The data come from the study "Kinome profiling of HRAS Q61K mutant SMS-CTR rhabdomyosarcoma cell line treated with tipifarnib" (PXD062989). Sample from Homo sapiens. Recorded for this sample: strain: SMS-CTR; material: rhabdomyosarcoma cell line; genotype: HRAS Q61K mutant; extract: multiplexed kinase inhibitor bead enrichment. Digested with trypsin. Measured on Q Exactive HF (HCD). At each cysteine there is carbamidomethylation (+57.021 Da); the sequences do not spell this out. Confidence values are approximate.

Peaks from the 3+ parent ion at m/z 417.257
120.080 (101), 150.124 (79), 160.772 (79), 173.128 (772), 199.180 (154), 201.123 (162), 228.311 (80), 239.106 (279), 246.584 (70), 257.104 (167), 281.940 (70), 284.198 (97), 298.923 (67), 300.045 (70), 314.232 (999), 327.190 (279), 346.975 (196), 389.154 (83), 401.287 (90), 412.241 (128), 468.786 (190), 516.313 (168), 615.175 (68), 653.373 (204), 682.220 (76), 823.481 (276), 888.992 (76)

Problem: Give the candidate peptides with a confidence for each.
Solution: SLLLGIHDIIR [0.99]

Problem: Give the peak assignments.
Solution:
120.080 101 unknown
150.124 79 unknown
160.772 79 unknown
173.128 772 a2
199.180 154 unknown
201.123 162 b2
228.311 80 unknown
239.106 279 unknown
246.584 70 unknown
257.104 167 unknown
281.940 70 unknown
284.198 97 internal LLG
298.923 67 unknown
300.045 70 unknown
314.232 999 unknown
327.190 279 y5^2+
346.975 196 unknown
389.154 83 unknown
401.287 90 y3
412.241 128 y7^2+
468.786 190 y8^2+
516.313 168 y4
615.175 68 unknown
653.373 204 y5
682.220 76 unknown
823.481 276 y7
888.992 76 unknown

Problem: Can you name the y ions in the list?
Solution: y3, y4, y5, y7 and y8.

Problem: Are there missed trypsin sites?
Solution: Count: 0.

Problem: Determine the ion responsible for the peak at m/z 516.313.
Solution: You are looking at y4 at m/z 516.313, which corresponds to the last 4 residues (DIIR), charge 1+.

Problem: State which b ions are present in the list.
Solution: b2.